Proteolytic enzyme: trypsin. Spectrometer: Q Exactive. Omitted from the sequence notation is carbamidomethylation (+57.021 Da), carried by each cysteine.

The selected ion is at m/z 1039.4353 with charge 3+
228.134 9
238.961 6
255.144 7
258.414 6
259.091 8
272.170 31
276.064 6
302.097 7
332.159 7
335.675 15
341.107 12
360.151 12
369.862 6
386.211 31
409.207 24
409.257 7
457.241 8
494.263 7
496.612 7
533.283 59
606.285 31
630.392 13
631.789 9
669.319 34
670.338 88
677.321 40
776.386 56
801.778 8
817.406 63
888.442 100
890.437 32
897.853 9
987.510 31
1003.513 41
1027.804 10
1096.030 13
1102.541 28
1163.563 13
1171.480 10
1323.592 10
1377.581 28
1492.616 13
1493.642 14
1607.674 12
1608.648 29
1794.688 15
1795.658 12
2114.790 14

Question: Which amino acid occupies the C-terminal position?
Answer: Arginine (R).

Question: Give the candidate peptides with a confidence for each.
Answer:
1) KGSEGFAVNLCCGEDDDCDVAFHFNPR: 0.99

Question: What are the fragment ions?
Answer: 272.170 is y2+, 386.211 is y3+, 533.283 is y4+, 670.338 is y5+, 335.675 is y5++, 817.406 is y6+, 409.207 is y6++, 888.442 is y7+, 987.510 is y8+, 494.263 is y8++, 1102.541 is y9+, 631.789 is y10++, 1377.581 is y11+, 1492.616 is y12+, 1607.674 is y13+, 606.285 is b6+, 677.321 is b7+, 776.386 is b8+, 890.437 is b9+, 1003.513 is b10+, 1163.563 is b11+, 1323.592 is b12+, 255.144 is b3-H2O+, 228.134 is NL internal, 276.064 is DC internal, 302.097 is GED internal

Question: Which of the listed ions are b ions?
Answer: b6, b7, b8, b9, b10, b11 and b12.